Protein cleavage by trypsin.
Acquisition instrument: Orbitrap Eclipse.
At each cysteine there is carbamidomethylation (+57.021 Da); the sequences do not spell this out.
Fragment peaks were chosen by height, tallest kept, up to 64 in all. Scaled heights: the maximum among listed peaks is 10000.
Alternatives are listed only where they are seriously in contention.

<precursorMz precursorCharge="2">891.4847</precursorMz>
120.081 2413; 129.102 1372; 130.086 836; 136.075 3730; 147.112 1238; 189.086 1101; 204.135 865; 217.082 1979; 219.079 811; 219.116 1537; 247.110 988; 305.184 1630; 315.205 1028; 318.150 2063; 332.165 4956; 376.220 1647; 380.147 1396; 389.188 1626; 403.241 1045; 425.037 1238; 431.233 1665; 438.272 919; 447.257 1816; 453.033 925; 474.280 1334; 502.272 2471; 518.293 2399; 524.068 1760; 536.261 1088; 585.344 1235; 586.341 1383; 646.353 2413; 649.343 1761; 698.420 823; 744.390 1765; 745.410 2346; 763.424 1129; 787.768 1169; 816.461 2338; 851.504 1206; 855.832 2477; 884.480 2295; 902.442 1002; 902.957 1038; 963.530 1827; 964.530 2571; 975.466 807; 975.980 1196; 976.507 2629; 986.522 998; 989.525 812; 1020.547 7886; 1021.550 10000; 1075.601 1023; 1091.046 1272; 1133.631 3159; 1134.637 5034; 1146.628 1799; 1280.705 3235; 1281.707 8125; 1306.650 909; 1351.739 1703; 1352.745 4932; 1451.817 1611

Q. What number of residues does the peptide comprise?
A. It has 18 residues.

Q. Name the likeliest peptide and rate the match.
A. LAM(+15.99)VAFLGFAVQAAATGK
Conf.: 0.99

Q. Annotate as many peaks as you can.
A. Imm-F 120.08 | y1-18 129.10 | y1-17 130.09 | y1 147.11 | y2 204.14 | y3 305.18 | internal AM(+15.99)V 318.15 | b3 332.17 | y4 376.22 | internal AM(+15.99)VA 389.19 | a4 403.24 | b4 431.23 | b5-64 438.27 | y5 447.26 | b5 502.27 | y6 518.29 | b6-64 585.34 | y7 646.35 | b6 649.34 | y9 816.46 | y10 963.53 | y11 1020.55 | y11 isotope 1021.55 | y12 1133.63 | y13 1280.71 | y14 1351.74

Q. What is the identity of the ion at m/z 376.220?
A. Ion: y4. m/z: 376.220. Corresponds to the last 4 residues (ATGK), charge 1+.